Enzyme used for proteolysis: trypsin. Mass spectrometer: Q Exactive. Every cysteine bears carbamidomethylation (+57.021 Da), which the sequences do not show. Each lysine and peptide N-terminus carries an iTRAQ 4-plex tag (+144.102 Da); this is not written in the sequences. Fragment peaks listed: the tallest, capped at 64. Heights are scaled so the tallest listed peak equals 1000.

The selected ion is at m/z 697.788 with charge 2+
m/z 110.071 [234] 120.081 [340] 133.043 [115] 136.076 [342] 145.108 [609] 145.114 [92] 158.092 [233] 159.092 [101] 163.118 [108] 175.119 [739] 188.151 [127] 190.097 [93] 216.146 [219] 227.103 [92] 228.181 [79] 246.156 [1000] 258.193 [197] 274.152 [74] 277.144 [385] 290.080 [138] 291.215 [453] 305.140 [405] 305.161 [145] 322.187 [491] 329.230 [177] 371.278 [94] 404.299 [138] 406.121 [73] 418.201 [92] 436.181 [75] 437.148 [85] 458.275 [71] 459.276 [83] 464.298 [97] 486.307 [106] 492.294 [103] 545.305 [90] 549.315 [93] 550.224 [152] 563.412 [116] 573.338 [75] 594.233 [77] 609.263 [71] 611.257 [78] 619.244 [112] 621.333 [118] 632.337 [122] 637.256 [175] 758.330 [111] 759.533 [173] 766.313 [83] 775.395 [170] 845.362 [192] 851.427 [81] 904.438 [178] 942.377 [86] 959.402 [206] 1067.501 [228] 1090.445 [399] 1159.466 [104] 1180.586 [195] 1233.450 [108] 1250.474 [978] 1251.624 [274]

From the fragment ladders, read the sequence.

Precursor m/z 697.788, charge 2+, neutral mass 1393.561 Da.

y series, C-terminal end first, starting from the mass of water plus a proton (19.018):
y1 175.119: +156.101 = R
y2 322.187: +147.068 = F
y4 611.257: +289.070 = tentatively C(+57.02) + E, order unknown
y5 758.330: +147.073 = F
y6 845.362: +87.032 = S
y7 959.402: +114.040 = N
y8 1090.445: +131.043 = M
Taking the last y ion from MH+ leaves 304.12 = C(+57.02) with the terminal +144.10

b series, N-terminal residue first, counted from a proton (1.007):
b1 305.140: +304.133 = C(+57.02) with the terminal +144.10
b2 436.181: +131.041 = M
b3 550.224: +114.043 = N
b4 637.256: +87.032 = S

From these steps alone: CMNSF[289.070 Da]FR.

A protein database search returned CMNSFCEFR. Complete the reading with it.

289.070 Da is C[Carbamidomethyl]E, whose residues add up to 289.073.
The peptide's calculated mass is 1393.570 Da.

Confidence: very high
Interpreted peaks: y1 at 175.119; y2 at 322.187; y4 at 611.257; y5 at 758.330; y6 at 845.362; y7 at 959.402; y8 at 1090.445; b1 at 305.140; b2 at 436.181; b3 at 550.224; b4 at 637.256; y1-NH3 at 158.092; y2-NH3 at 305.161; y4-NH3 at 594.233; y7-NH3 at 942.377; b4-H2O at 619.244; b5-H2O at 766.313; a1 at 277.144; a4 at 609.263; internal FCE at 437.148; imm F at 120.081; imm C(cam) at 133.043; whole tag at 145.108